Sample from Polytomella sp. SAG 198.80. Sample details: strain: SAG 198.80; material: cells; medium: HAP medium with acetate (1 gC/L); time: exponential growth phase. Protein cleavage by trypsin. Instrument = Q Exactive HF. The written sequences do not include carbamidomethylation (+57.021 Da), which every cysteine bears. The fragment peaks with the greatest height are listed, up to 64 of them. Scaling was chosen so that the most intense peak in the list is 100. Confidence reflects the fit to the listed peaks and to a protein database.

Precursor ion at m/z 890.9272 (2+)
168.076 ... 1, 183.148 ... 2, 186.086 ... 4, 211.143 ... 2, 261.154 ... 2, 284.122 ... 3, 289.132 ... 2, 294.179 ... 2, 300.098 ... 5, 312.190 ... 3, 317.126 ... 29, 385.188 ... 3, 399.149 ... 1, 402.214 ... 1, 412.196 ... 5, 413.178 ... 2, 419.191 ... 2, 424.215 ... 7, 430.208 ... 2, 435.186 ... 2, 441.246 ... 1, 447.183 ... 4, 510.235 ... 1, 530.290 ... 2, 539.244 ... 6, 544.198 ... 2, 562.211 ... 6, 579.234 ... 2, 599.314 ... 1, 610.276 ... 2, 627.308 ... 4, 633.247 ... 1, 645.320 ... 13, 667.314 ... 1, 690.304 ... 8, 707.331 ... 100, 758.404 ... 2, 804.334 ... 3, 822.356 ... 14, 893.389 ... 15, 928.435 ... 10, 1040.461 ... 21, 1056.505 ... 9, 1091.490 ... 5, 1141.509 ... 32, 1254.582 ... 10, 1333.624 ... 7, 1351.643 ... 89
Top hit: QGMLPLTFADPADYNK
Certainty: very high, 99%
PTMs: none | Precursor error: -5.8 ppm | Matched intensity: 91% | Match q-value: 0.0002 | Measured neutral mass: 1779.840 Da | Order not shown by the fragments: Q1-G2, N15-K16
What each peak is: 168.08 = b2-H2O; 183.15 = internal LP-CO; 186.09 = b2; 211.14 = internal LP; 261.15 = y2; 284.12 = internal ADP; 289.13 = a3; 294.18 = internal PLT-H2O; 300.10 = b3-NH3; 312.19 = internal PLT; 317.13 = b3; 399.15 = internal DPAD; 402.21 = a4; 412.20 = b4-H2O; 413.18 = b4-NH3; 424.22 = y3; 430.21 = b4; 435.19 = internal TFAD; 447.18 = internal PADY; 510.24 = b5-NH3; 530.29 = internal PLTFA; 539.24 = y4; 610.28 = y5; 645.32 = internal PLTFAD; 667.31 = y12-H2O(2+); 690.30 = y6-NH3; 707.33 = y6; 822.36 = y7; 893.39 = y8; 1040.46 = y9; 1056.51 = b10-H2O; 1141.51 = y10; 1254.58 = y11; 1333.62 = y12-H2O; 1351.64 = y12